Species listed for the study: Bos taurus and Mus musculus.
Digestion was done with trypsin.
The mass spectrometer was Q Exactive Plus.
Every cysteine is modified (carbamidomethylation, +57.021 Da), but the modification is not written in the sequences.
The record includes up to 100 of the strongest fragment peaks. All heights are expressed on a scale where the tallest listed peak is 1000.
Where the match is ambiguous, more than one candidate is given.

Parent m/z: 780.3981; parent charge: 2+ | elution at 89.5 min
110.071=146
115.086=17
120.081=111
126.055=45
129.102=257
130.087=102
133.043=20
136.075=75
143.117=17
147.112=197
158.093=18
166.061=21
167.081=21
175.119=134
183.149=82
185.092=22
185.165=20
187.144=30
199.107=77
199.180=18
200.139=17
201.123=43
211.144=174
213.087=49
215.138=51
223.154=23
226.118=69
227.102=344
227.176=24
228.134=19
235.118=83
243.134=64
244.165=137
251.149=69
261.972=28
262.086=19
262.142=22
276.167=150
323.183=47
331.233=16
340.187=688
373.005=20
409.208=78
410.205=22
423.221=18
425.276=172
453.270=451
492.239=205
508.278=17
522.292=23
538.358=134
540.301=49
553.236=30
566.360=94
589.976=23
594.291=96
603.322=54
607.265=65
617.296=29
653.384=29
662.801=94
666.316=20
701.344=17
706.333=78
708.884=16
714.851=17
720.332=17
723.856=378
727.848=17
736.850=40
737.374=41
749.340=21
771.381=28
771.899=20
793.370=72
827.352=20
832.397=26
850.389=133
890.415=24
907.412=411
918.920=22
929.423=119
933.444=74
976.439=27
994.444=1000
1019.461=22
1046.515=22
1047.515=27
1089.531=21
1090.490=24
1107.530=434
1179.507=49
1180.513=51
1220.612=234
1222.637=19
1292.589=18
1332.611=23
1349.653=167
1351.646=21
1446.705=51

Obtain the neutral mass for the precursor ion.
With 1.00728 as the proton mass, (m/z − 1.00728) × 2 = 1558.782 Da.

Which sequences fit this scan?
IPELLSGGSVDSETR (confidence 99%)

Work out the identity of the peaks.
175.12 -> y1 +R, 276.17 -> y2 +T, 492.24 -> y4 +SE, 607.27 -> y5 +D, 706.33 -> y6 +V, 793.37 -> y7 +S, 850.39 -> y8 +G, 907.41 -> y9 +G, 994.44 -> y10 +S, 1107.53 -> y11 +L, 1220.61 -> y12 +L, 1349.65 -> y13 +E, 1446.71 -> y14 +P, 723.86 -> y14 2+, 211.14 -> b2 +IP, 340.19 -> b3 +E, 453.27 -> b4 +L, 566.36 -> b5 +L, 653.38 -> b6 +S, 158.09 -> y1-NH3, 976.44 -> y10-H2O, 714.85 -> y14-H2O 2+, 183.15 -> a2, 425.28 -> a4, 538.36 -> a5, 199.11 -> internal PE-CO, 199.18 -> internal LL-CO, 201.12 -> internal LS, 215.14 -> internal EL-CO, 227.10 -> internal PE, 227.18 -> internal LL, 243.13 -> internal EL, 540.30 -> internal PELLS

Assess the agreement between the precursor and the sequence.
The deviation from the calculated m/z of 780.3992 is -1.4 ppm.

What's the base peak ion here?
The m/z 994.444 peak is y10, meaning the last 10 residues (SGGSVDSETR), charge 1+.

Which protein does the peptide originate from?
Leukocyte elastase inhibitor (Serpinb9, O08797, Mus musculus), residues 144 to 158.